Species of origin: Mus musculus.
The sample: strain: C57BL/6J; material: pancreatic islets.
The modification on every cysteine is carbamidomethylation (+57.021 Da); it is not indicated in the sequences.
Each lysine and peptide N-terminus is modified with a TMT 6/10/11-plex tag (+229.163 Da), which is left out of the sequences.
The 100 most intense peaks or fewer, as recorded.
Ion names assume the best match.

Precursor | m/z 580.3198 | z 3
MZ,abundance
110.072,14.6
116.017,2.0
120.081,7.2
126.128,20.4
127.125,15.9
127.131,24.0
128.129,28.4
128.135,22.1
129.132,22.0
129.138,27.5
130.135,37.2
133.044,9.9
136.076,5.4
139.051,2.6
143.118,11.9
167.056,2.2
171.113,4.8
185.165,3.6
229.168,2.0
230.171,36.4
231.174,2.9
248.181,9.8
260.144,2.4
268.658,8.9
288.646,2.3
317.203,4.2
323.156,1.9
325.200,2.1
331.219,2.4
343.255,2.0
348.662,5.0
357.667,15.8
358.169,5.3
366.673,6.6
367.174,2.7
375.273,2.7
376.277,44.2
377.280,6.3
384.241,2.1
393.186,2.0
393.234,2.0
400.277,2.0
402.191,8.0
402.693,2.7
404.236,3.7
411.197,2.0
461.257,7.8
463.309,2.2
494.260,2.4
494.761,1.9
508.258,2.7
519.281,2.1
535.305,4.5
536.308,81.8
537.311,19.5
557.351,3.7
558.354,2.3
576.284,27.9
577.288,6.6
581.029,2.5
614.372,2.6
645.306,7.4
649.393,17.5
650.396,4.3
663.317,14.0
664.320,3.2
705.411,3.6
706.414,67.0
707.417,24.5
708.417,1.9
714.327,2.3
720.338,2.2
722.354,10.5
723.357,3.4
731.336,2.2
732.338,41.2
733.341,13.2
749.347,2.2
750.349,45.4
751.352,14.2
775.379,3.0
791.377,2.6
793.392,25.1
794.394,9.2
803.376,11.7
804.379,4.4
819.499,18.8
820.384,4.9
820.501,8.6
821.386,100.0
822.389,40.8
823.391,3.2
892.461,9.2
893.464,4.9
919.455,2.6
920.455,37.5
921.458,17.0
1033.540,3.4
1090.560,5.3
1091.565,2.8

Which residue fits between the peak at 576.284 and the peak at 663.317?
The spacing comes out at 87.033. That corresponds to serine (S), residue mass 87.032.

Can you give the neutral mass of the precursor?
Using (m/z − 1.00728) × 3, the mass is 1737.938 Da.

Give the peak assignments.
y1: 376.277
y2: 536.308
y2²⁺: 268.658
y3: 649.393
y3²⁺: 325.200
y4: 706.414
y5: 819.499
b1: 317.203
b2: 404.236
b3: 461.257
b4: 576.284
b5: 663.317
b6: 750.349
b7: 821.386
b8: 920.455
b9: 1033.540
b10: 1090.560
y2-NH3: 519.281
y2-NH3²⁺: 260.144
b5-H2O: 645.306
b6-H2O: 732.338
b7-H2O: 803.376
a6: 722.354
a7: 793.392
a8: 892.461
internal-AV-CO: 143.118
internal-AV: 171.113
imm C(cam): 133.044
tag ion: 230.171
reporter: 126.128
reporter: 127.125
reporter: 127.131
reporter: 128.129
reporter: 128.135
reporter: 129.132
reporter: 129.138
reporter: 130.135
tag ion 13C: 231.174
y1 13C: 377.280
y2 13C: 537.311
b4 13C: 577.288
y3 13C: 650.396
b5 13C: 664.320
y4 13C: 707.417
y4 13C2: 708.417
a6 13C: 723.357
b6-H2O 13C: 733.341
b6 13C: 751.352
a7 13C: 794.394
b7-H2O 13C: 804.379
y5 13C: 820.501
b7 13C: 822.389
b7 13C2: 823.391
a8 13C: 893.464
b8 13C: 921.458
b10 13C: 1091.565

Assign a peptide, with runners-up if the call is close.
{"SSGN(+0.98)SSAVLGLCK": "secure, 99%"}